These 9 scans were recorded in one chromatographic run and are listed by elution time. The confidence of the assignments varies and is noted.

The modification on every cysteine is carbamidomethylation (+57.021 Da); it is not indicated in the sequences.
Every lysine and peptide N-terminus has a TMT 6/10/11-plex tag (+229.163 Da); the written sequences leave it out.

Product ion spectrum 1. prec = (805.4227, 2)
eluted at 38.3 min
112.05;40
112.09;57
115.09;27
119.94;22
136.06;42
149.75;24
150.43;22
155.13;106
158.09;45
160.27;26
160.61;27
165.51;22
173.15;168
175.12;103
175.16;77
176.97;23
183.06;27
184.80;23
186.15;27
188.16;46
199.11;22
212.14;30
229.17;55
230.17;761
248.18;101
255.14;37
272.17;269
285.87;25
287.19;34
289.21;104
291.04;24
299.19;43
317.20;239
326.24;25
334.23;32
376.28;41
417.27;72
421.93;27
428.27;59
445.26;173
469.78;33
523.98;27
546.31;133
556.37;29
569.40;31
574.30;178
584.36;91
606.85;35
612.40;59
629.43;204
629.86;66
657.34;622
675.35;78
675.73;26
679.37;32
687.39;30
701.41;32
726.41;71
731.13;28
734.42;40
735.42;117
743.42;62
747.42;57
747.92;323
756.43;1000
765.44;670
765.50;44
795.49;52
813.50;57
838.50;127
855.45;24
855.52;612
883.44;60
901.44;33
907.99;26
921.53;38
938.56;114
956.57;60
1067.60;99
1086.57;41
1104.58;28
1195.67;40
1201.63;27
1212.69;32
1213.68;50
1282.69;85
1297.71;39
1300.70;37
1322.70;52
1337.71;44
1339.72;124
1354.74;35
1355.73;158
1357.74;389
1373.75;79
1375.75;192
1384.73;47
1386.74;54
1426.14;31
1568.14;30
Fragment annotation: 175.12 (y_1 +R) | 272.17 (y_2 +P) | 629.43 (y_3 +K) | 855.52 (y_5 +PE) | 428.27 (y_5++) | 317.20 (b_1 +S) | 445.26 (b_2 +Q) | 574.30 (b_3 +E) | 158.09 (y_1-NH3) | 255.14 (y_2-NH3) | 612.40 (y_3-NH3) | 838.50 (y_5-NH3) | 938.56 (y_6-H3PO4) | 469.78 (y_6-H3PO4++) | 1067.60 (y_7-H3PO4) | 1195.67 (y_8-H3PO4) | 657.34 (b_4-H3PO4) | 883.44 (b_6-H3PO4) | 289.21 (a_1) | 417.27 (a_2) | 546.31 (a_3) | 756.43 (p-H3PO4++) | 584.36 (int(PEK)) | 112.09 (imm. R-NH3) | 230.17 (intact tag)
Best hit: SQET[Phospho]PEKPR
Confidence: 99%
Formula: C60[13C]8H115N16[15N]2O24P
Monoisotopic mass: 1608.8278 Da
Organism: Homo sapiens
Residues whose order the peaks leave open: P5-E6

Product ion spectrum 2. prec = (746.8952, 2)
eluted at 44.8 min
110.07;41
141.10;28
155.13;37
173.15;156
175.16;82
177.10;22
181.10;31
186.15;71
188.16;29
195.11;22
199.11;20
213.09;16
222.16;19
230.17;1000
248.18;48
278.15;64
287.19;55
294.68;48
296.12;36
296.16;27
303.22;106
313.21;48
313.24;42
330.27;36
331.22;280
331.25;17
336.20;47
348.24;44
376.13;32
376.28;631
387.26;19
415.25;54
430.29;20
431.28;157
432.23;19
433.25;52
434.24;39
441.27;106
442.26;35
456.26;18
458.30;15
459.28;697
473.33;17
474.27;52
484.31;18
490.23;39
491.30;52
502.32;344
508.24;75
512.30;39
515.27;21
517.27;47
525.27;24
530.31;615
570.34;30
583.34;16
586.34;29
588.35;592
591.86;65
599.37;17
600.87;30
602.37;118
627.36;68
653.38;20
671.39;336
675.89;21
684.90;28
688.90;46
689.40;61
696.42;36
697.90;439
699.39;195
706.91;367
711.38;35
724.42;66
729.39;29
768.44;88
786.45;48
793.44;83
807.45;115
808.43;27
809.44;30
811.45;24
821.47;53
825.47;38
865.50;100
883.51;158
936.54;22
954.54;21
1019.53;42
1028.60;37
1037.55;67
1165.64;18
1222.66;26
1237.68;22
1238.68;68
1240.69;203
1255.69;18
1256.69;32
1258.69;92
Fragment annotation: 376.28 (y_1 +K) | 491.30 (y_2 +D) | 588.35 (y_3 +P) | 331.22 (b_1 +T) | 459.28 (b_2 +Q) | 530.31 (b_3 +A) | 627.36 (b_4 +P) | 724.42 (b_5 +P) | 474.27 (y_2-NH3) | 570.34 (y_3-H2O) | 671.39 (y_4-H3PO4) | 336.20 (y_4-H3PO4++) | 768.44 (y_5-H3PO4) | 865.50 (y_6-H3PO4) | 433.25 (y_6-H3PO4++) | 936.54 (y_7-H3PO4) | 441.27 (b_2-H2O) | 512.30 (b_3-H2O) | 807.45 (b_6-H3PO4) | 1019.53 (b_8-H3PO4) | 303.22 (a_1) | 431.28 (a_2) | 502.32 (a_3) | 599.37 (a_4) | 696.42 (a_5) | 697.90 (p-H3PO4++) | 195.11 (int(PP)) | 213.09 (int(PD)) | 376.13 (int(PPT[Phospho])) | 230.17 (intact tag)
Best hit: TQAPPT[Phospho]PDK
Confidence: 99%
Formula: C57[13C]8H108N13[15N]2O22P
Monoisotopic mass: 1491.7740 Da
Organism: Homo sapiens
Residues whose order the peaks leave open: none

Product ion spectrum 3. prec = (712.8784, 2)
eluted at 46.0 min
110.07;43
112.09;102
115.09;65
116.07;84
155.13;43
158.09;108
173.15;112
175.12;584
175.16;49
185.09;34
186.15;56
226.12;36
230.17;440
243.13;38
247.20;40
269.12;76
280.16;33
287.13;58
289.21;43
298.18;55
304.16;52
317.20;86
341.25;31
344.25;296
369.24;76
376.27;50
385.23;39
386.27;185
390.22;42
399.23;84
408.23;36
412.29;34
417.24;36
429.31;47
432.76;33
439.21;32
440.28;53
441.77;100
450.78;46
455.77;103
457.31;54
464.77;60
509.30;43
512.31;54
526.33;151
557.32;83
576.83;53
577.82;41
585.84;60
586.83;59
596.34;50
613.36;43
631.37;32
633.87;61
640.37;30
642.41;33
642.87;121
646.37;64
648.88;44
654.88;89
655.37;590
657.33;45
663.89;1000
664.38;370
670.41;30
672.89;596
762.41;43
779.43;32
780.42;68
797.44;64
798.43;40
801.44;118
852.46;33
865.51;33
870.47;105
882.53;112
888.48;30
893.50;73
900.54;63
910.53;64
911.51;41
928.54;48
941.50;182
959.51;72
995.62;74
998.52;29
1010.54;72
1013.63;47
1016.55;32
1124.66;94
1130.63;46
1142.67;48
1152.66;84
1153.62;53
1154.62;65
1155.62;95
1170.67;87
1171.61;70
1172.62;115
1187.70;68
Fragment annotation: 175.12 (y_1 +R) | 304.16 (y_2 +E) | 417.24 (y_3 +I) | 801.44 (y_7) | 386.27 (b_1 +R) | 457.31 (b_2 +A) | 158.09 (y_1-NH3) | 287.13 (y_2-NH3) | 870.47 (y_8-H3PO4) | 941.50 (y_9-H3PO4) | 440.28 (b_2-NH3) | 526.33 (b_3-H3PO4) | 613.36 (b_4-H3PO4) | 797.44 (b_6-H3PO4) | 399.23 (b_6-H3PO4++) | 439.21 (b_6-H2O++) | 910.53 (b_7-H3PO4) | 455.77 (b_7-H3PO4++) | 1152.66 (b_9-H3PO4) | 576.83 (b_9-H3PO4++) | 429.31 (a_2) | 663.89 (p-H3PO4++) | 280.16 (int(PSL-H2O)) | 298.18 (int(PSL)) | 112.09 (imm. R-NH3) | 230.17 (intact tag)
Best hit: RAS[Phospho]SPSLIER
Confidence: 75%
Alternative assignments: RASSPS[Phospho]LIER [20%]
These differ only in where the modification sits.
Organism: Homo sapiens

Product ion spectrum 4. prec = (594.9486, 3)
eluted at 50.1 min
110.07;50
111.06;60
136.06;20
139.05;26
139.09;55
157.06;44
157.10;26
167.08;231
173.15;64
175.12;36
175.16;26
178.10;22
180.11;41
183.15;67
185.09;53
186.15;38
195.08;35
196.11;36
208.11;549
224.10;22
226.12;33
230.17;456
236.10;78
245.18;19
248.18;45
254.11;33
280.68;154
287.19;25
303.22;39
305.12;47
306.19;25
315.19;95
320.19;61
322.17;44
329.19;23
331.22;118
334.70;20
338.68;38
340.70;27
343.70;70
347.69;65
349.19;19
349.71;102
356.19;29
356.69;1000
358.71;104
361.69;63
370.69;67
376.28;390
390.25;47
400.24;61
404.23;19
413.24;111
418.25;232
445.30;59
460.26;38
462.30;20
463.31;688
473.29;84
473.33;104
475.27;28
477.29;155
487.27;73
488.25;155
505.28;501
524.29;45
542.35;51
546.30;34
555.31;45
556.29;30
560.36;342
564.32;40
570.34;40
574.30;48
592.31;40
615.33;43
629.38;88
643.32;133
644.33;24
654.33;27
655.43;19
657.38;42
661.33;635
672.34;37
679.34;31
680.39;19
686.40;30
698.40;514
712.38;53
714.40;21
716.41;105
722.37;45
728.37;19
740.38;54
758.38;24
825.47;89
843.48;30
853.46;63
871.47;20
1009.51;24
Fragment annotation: 376.28 (y_1 +K) | 463.31 (y_2 +S) | 560.36 (y_3 +P) | 280.68 (y_3++) | 331.22 (b_1 +T) | 418.25 (b_2 +S) | 505.28 (b_3 +S) | 592.31 (b_4 +S) | 445.30 (y_2-H2O) | 542.35 (y_3-H2O) | 629.38 (y_4-H3PO4) | 315.19 (y_4-H3PO4++) | 716.41 (y_5-H3PO4) | 358.71 (y_5-H3PO4++) | 400.24 (b_2-H2O) | 487.27 (b_3-H2O) | 574.30 (b_4-H2O) | 661.33 (b_5-H3PO4) | 758.38 (b_6-H3PO4) | 871.47 (b_7-H3PO4) | 303.22 (a_1) | 390.25 (a_2) | 477.29 (a_3) | 564.32 (a_4) | 157.10 (int(PS-CO)) | 167.08 (int(PS-H2O)) | 185.09 (int(PS)) | 230.17 (intact tag)
Best hit: TSSSS[Phospho]PLSS[Phospho]PSK
Confidence: 95%
Formula: C63[13C]8H123N15[15N]2O31P2
Monoisotopic mass: 1781.8255 Da
Organism: Homo sapiens
Residues whose order the peaks leave open: S5-S9

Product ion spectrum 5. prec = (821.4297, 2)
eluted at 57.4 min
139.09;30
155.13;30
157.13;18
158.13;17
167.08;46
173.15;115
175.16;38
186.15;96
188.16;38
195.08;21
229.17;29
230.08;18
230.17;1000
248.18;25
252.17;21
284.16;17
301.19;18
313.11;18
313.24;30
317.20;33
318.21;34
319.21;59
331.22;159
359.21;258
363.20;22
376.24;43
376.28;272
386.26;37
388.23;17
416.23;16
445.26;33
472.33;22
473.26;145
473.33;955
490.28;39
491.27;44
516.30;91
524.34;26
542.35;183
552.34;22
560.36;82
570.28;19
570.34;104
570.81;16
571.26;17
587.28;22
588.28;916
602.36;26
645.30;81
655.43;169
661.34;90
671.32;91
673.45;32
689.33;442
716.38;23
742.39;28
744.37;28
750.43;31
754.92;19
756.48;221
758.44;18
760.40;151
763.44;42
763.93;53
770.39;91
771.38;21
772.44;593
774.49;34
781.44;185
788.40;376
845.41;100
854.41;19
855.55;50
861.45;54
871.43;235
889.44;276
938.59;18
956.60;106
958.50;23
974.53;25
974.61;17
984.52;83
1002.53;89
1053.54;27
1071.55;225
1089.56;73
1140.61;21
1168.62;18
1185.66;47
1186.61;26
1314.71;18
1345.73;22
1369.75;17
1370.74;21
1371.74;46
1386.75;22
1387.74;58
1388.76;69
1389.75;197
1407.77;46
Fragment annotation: 376.28 (y_1 +K) | 473.33 (y_2 +P) | 359.21 (b_1 +E) | 473.26 (b_2 +N) | 588.28 (b_3 +D) | 689.33 (b_4 +T) | 788.40 (b_5 +V) | 889.44 (b_6 +T) | 1002.53 (b_7 +I) | 542.35 (y_3-H3PO4) | 655.43 (y_4-H3PO4) | 756.48 (y_5-H3PO4) | 855.55 (y_6-H3PO4) | 956.60 (y_7-H3PO4) | 1185.66 (y_9-H3PO4) | 570.28 (b_3-H2O) | 571.26 (b_3-NH3) | 671.32 (b_4-H2O) | 770.39 (b_5-H2O) | 771.38 (b_5-NH3) | 871.43 (b_6-H2O) | 984.52 (b_7-H2O) | 1071.55 (b_8-H3PO4) | 331.22 (a_1) | 445.26 (a_2) | 661.34 (a_4) | 760.40 (a_5) | 861.45 (a_6) | 974.53 (a_7) | 772.44 (p-H3PO4++) | 230.08 (int(ND)) | 230.17 (intact tag)
Best hit: ENDTVTIS[Phospho]PK
Confidence: 99%
Formula: C62[13C]8H119N14[15N]2O26P
Monoisotopic mass: 1640.8428 Da
Organism: Homo sapiens
Residues whose order the peaks leave open: none

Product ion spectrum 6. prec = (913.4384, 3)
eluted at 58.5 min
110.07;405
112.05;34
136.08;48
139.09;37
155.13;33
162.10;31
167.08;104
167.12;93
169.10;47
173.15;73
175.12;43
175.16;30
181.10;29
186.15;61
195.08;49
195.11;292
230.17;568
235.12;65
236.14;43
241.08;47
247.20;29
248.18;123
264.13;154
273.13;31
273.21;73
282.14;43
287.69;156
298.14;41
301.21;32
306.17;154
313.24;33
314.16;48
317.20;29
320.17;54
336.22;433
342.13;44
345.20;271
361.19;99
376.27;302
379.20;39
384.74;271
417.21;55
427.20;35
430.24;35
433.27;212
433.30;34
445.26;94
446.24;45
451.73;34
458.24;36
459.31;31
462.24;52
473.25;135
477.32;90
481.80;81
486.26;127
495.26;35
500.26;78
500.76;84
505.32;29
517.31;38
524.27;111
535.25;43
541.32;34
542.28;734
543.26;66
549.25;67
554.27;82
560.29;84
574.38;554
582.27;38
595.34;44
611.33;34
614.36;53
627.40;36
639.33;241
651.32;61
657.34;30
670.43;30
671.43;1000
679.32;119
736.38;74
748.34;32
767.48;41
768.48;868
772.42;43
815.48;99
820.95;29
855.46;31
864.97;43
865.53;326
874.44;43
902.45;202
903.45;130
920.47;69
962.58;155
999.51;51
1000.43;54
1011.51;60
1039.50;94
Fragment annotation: 376.27 (y_1 +K) | 477.32 (y_2 +T) | 574.38 (y_3 +P) | 287.69 (y_3++) | 671.43 (y_4 +P) | 336.22 (y_4++) | 768.48 (y_5 +P) | 384.74 (y_5++) | 865.53 (y_6 +P) | 433.27 (y_6++) | 962.58 (y_7 +P) | 481.80 (y_7++) | 772.42 (y_12++) | 820.95 (y_13++ +P) | 345.20 (b_1 +D) | 473.25 (b_2 +Q) | 459.31 (y_2-H2O) | 541.32 (y_8-H2O++) | 855.46 (y_14-H3PO4++) | 542.28 (b_3-H3PO4) | 639.33 (b_4-H3PO4) | 736.38 (b_5-H3PO4) | 1000.43 (b_7-H3PO4) | 317.20 (a_1) | 445.26 (a_2) | 167.12 (int(PP-CO)) | 195.11 (int(PP)) | 235.12 (int(HP)) | 264.13 (int(PPS-H2O)) | 282.14 (int(PPS)) | 379.20 (int(PPPS)) | 582.27 (int(PPSYH)) | 679.32 (int(PPPSYH)) | 110.07 (imm. H) | 136.08 (imm. Y) | 230.17 (intact tag)
Best hit: DQS[Phospho]PPPS[Phospho]PPPSYHPPPPPTK
Confidence: 95%
Formula: C114[13C]8H184N26[15N]2O39P2
Monoisotopic mass: 2737.2960 Da
Organism: Homo sapiens
Residues whose order the peaks leave open: S3-S7, P9-H13

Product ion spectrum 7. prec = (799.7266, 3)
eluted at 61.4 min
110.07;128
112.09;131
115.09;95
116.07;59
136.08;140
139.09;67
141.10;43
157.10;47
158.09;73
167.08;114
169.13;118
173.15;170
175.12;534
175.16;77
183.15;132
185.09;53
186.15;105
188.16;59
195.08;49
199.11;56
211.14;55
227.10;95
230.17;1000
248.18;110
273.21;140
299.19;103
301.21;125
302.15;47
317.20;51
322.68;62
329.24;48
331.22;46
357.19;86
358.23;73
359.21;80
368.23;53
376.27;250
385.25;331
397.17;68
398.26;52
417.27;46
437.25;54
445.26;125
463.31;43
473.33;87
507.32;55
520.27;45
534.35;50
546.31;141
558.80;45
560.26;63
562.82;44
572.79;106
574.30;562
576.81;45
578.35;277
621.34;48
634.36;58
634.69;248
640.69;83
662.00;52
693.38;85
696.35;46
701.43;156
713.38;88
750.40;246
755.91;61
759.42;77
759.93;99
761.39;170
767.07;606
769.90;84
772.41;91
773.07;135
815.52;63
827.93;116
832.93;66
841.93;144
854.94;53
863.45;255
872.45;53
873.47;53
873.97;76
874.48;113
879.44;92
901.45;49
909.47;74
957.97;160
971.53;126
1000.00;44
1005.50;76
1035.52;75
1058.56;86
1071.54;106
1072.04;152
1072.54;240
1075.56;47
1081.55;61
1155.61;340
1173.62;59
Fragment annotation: 175.12 (y_1 +R) | 385.25 (y_3 +PI) | 301.21 (b_1 +A) | 358.23 (b_2 +G) | 445.26 (b_3 +S) | 574.30 (b_4 +E) | 901.45 (b_7 +PET) | 572.79 (b_9++ +SR) | 769.90 (b_13++) | 841.93 (b_15++ +GS) | 158.09 (y_1-NH3) | 368.23 (y_3-NH3) | 761.39 (y_7-H3PO4) | 874.48 (y_8-H3PO4) | 971.53 (y_9-H3PO4) | 1058.56 (y_10-H3PO4) | 1155.61 (y_11-H3PO4) | 696.35 (y_12-H2O++) | 750.40 (y_14-H3PO4++) | 863.45 (y_16-H3PO4++) | 1000.00 (y_19-H3PO4++) | 832.93 (b_15-H2O++) | 957.97 (b_17-H3PO4++) | 273.21 (a_1) | 417.27 (a_3) | 546.31 (a_4) | 767.07 (p-H3PO4+++) | 157.10 (int(PS-CO)) | 167.08 (int(PS-H2O)) | 183.15 (int(PL-CO)) | 185.09 (int(PS)) | 199.11 (int(EP-CO)) | 211.14 (int(PL)) | 227.10 (int(EP)) | 112.09 (imm. R-NH3) | 136.08 (imm. Y) | 230.17 (intact tag)
Best hit: AGSEPETSRPSPLGSYS[Phospho]PIR
Confidence: 95%
Formula: C97[13C]4H163N27[15N]O37P
Monoisotopic mass: 2396.1576 Da
Organism: Homo sapiens
Residues whose order the peaks leave open: P5-T7, S8-R9, P10-L13, G14-S15, Y16-S17, P18-I19

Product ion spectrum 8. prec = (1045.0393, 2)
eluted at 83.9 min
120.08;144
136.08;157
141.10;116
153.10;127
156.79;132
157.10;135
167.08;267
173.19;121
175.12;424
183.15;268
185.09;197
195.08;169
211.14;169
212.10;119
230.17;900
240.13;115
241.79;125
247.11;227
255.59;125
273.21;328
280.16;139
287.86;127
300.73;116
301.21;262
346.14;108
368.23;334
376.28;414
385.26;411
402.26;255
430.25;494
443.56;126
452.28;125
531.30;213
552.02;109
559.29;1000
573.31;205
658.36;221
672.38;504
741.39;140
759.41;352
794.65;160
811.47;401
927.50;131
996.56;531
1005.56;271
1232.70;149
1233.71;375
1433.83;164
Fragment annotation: 175.12 (y_1 +R) | 385.26 (y_3 +PI) | 811.47 (y_7) | 301.21 (b_1 +A) | 430.25 (b_2 +E) | 559.29 (b_3 +E) | 672.38 (b_4 +L) | 759.41 (b_5 +S) | 927.50 (b_7 +PA) | 368.23 (y_3-NH3) | 1232.70 (y_12-H3PO4) | 741.39 (b_5-H2O) | 273.21 (a_1) | 402.26 (a_2) | 531.30 (a_3) | 157.10 (int(SP-CO)) | 167.08 (int(SP-H2O)) | 183.15 (int(PI-CO)) | 185.09 (int(SP)) | 211.14 (int(PI)) | 240.13 (int(PAA)) | 230.17 (intact tag)
Best hit: AEELSPAALS[Phospho]PSLEPIR
Confidence: 99%
Formula: C86[13C]4H151N21[15N]O32P
Monoisotopic mass: 2088.0707 Da
Organism: Homo sapiens
Residues whose order the peaks leave open: P6-A7, A8-S10, P11-E14, P15-I16

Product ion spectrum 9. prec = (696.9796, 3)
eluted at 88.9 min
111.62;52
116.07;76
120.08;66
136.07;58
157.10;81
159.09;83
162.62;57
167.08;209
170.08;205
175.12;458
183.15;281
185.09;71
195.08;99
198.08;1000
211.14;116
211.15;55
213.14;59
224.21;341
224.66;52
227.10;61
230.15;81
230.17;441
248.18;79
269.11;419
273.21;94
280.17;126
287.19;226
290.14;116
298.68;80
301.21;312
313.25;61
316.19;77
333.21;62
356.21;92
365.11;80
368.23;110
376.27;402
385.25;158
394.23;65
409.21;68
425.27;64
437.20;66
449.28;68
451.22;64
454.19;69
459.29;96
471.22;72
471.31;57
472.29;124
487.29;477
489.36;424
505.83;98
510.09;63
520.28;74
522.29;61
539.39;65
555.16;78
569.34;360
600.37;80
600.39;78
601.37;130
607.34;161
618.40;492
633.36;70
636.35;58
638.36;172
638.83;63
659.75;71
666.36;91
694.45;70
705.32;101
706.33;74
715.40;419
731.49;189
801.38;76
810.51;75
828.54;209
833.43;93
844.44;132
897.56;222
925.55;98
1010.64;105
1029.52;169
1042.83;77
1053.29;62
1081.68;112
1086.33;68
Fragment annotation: 175.12 (y_1 +R) | 385.25 (y_3 +PL) | 472.29 (y_4 +S) | 569.34 (y_5 +P) | 301.21 (b_1 +A) | 487.29 (b_2 +W) | 600.37 (b_3 +L) | 715.40 (b_4 +D) | 844.44 (b_5 +E) | 368.23 (y_3-NH3) | 638.36 (y_6-H3PO4) | 273.21 (a_1) | 459.29 (a_2) | 159.09 (imm. W) | 230.17 (intact tag)
Best hit: AWLDEDS[Phospho]NLS[Phospho]PSPLR
Confidence: 99%
Formula: C82[13C]4H136N21[15N]O34P2
Monoisotopic mass: 2087.9169 Da
Organism: Homo sapiens
Residues whose order the peaks leave open: D6-S10, P13-L14

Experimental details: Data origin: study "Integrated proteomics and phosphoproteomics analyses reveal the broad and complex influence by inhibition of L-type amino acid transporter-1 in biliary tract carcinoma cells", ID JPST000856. Sample source (organism): Homo sapiens. The peptides come from proteins digested with trypsin. For these measurements the instrument was Q Exactive.